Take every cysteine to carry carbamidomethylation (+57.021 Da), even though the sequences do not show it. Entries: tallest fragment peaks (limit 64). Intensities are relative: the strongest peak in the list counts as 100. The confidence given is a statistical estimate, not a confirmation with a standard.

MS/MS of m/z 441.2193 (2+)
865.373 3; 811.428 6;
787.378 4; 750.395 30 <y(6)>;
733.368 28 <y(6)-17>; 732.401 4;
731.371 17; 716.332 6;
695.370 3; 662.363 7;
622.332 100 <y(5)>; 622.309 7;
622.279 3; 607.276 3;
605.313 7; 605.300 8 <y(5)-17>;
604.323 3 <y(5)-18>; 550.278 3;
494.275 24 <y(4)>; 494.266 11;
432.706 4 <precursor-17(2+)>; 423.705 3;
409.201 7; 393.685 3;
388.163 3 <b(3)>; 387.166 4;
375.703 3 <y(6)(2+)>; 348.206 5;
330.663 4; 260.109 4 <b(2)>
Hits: {"MQQFATR": "probable"}
Modified residues: none; Elemental formula: C37H60N12O11S; Precursor error: +1.7 ppm; Share of listed intensity explained: 66%; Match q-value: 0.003; Observed mass: 880.424 Da

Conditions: The enzyme used for digestion was trypsin. These spectra were measured on timsTOF HT.